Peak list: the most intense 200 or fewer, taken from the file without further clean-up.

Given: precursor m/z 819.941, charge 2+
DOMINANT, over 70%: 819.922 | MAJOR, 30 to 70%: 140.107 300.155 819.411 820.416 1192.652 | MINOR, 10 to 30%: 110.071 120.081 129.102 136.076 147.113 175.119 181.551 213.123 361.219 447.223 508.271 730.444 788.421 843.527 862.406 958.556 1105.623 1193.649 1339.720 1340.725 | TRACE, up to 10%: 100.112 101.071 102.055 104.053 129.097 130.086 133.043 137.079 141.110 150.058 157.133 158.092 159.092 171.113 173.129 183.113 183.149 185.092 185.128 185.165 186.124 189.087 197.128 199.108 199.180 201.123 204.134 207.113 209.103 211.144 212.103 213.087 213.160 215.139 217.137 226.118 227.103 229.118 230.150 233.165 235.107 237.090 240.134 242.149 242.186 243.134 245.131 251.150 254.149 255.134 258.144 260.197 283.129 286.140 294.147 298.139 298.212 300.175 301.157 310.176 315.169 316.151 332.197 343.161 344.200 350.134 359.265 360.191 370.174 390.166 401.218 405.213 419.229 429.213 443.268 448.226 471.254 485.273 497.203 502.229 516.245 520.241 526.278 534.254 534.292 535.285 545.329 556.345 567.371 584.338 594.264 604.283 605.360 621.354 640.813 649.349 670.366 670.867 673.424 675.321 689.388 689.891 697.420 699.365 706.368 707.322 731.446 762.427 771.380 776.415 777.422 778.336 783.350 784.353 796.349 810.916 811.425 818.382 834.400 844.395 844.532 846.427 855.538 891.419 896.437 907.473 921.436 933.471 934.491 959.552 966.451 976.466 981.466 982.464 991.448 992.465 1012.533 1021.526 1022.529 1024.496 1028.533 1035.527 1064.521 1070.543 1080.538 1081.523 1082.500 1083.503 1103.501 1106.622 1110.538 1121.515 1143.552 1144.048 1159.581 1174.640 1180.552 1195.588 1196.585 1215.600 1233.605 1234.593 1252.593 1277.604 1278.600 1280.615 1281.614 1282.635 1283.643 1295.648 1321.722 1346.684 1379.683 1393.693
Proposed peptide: DK(prop)FSFDLGKGEVIK
Probability: 90%
Also possible: n/a
Modifications: propionylation on K2; Elemental formula: C76H119N17O23; Monoisotopic mass: 1637.8665 Da; Backbone bonds with an ion: 12 of 13; From protein: Peptidyl-prolyl cis-trans isomerase FKBP4 (FKBP4, Q02790); Position in protein: 75-88; Organism: Homo sapiens
Matched peaks: immonium E at 102.055; immonium F at 120.081; y1-18 at 129.102; y1-17 at 130.086; y1 at 147.113; int(LG) at 171.113; int(VI-28) at 185.165; int(GK) at 186.124; int(DL-28) at 201.123; int(FS-28) at 207.113; int(VI) at 213.160; int(DL) at 229.118; int(FS) at 235.107; y2-18 at 242.186; y2 at 260.197; b2-17 at 283.129; int(DLG) at 286.140; b2 at 300.155; b2 M+1 at 301.157; int(K(prop)F) at 332.197; int(SFD) at 350.134; y3 at 359.265; a3 at 419.229; b3-18 at 429.213; b3 at 447.223; b3 M+1 at 448.226; int(FSFD) at 497.203; b4-18 at 516.245; b4 at 534.254; y5 at 545.329; b11^2 at 640.813; y12^2 at 670.366; y12^2 M+1 at 670.867; y6 at 673.424; y7 at 730.444; y7 M+1 at 731.446; y13^2 at 762.427; b6-18 at 778.336; b6 at 796.349; y8 at 843.527; y8 M+1 at 844.532; b7-18 at 891.419; y9 at 958.556; y9 M+1 at 959.552; b8 at 966.451; y10 at 1105.623; y10 M+1 at 1106.622; y11-18 at 1174.640; y11 at 1192.652; y11 M+1 at 1193.649; b11 at 1280.615; b11 M+1 at 1281.614; y12-18 at 1321.722; y12 at 1339.720; y12 M+1 at 1340.725; b12 at 1379.683

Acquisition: Species listed for the study: Escherichia coli and Homo sapiens. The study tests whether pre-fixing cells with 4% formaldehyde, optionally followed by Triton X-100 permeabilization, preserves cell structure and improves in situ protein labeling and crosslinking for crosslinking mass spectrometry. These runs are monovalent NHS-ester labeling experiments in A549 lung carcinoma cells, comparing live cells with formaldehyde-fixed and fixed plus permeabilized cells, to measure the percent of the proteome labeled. The sample: strain: A549; material: cells; treatment: no fixation; dose: 1 mM labeling reagent; time: 30 min labeling; medium: Ham's F-12K with 10% FBS. Proteolysis: trypsin. Fragment spectra were generated by HCD and measured on Orbitrap Eclipse.